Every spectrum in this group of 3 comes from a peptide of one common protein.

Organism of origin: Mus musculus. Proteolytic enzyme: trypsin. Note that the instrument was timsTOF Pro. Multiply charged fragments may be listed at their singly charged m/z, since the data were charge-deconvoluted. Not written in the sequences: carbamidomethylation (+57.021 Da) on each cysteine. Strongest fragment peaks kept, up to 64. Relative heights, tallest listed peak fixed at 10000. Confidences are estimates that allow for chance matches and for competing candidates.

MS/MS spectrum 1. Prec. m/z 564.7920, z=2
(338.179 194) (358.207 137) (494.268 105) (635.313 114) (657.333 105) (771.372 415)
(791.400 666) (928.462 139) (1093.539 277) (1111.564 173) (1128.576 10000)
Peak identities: 358.21 y3 +PNK; 635.31 y5 +YN; 791.40 y7 +GV; 928.46 y8 +H; 338.18 b2 +K[Lactyl]H; 494.27 b4 +GV; 657.33 b5 +Y; 771.37 b6 +N; 1128.58 parent
Peptide candidates:
- K[Lactyl]HGVYNPNK (prob. 90%)

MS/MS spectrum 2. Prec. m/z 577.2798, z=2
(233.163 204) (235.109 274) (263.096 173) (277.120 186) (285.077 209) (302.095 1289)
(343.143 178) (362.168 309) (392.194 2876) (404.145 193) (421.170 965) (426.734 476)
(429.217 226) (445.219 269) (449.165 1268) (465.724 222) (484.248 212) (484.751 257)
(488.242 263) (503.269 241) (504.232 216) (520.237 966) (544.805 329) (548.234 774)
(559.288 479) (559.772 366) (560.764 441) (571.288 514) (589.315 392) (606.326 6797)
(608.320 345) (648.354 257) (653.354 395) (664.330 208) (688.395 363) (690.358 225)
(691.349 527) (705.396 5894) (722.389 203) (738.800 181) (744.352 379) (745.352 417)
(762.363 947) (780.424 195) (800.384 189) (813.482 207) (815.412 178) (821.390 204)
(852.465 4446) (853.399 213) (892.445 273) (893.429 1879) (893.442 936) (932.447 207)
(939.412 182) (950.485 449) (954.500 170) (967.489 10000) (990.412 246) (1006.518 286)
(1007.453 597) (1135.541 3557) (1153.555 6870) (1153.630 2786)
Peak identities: 392.19 y3 +NMK; 606.33 y4 +K[hydroxyisobutyryl]; 705.40 y5 +V; 852.47 y6 +F; 426.73 y6(2+); 967.49 y7 +D; 484.25 y7(2+); 302.10 b3 +GED; 449.17 b4 +F; 548.23 b5 +V; 762.36 b6 +K[hydroxyisobutyryl]; 1007.45 b8 +NM; 504.23 b8(2+); 744.35 b6-H2O; 990.41 b8-NH3; 421.17 a4; 520.24 a5; 1153.56 parent; 362.17 int. DFV; 559.29 int. VK[hydroxyisobutyryl]NM; 484.75 y7(2+) 13C
Peptide candidates:
- GEDFVK[hydroxyisobutyryl]NMK (prob. 90%)

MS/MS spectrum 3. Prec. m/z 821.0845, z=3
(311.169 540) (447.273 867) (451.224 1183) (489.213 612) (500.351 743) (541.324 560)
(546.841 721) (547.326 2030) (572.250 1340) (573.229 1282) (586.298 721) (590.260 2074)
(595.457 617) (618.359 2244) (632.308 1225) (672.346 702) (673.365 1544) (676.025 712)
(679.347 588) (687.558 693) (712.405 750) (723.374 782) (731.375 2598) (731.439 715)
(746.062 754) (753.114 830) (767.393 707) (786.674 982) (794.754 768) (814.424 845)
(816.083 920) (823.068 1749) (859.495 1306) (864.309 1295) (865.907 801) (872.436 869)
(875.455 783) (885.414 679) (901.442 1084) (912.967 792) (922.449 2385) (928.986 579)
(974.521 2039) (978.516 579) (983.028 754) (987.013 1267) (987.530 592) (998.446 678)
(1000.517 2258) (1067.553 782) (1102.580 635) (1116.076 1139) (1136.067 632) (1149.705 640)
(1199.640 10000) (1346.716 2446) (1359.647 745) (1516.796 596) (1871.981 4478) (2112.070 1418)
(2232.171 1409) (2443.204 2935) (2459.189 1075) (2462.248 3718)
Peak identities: 547.33 y5; 618.36 y6 +A; 731.44 y7 +L; 859.50 y8 +Q; 974.52 y9 +D; 1102.58 y10 +Q; 1199.64 y11 +P; 1346.72 y12 +F; 731.38 y13(2+) +D; 1871.98 y16 +PK[hydroxyisobutyryl]V; 987.01 y17(2+) +T; 489.21 b4; 590.26 b5 +T; 901.44 b7 +PK[hydroxyisobutyryl]; 451.22 b7(2+); 1000.52 b8 +V; 1359.65 b11 +DFP; 865.91 b14(2+) +QDQ; 922.45 b15(2+) +L; 978.52 y17-NH3(2+); 311.17 b3-H2O; 572.25 b5-H2O; 573.23 b5-NH3; 2112.07 b18-NH3
Peptide candidates:
- ISQCTPK[hydroxyisobutyryl]VDFPQDQLATLTGR (prob. 90%)

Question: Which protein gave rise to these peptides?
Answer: Malate dehydrogenase, mitochondrial (Mdh2, P08249).

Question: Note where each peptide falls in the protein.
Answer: KHGVYNPNK (157-165), ISQCTPKVDFPQDQLATLTGR (209-229), GEDFVKNMK (330-338).

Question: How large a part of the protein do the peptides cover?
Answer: They cover 12% of the protein, 39 of its 338 residues.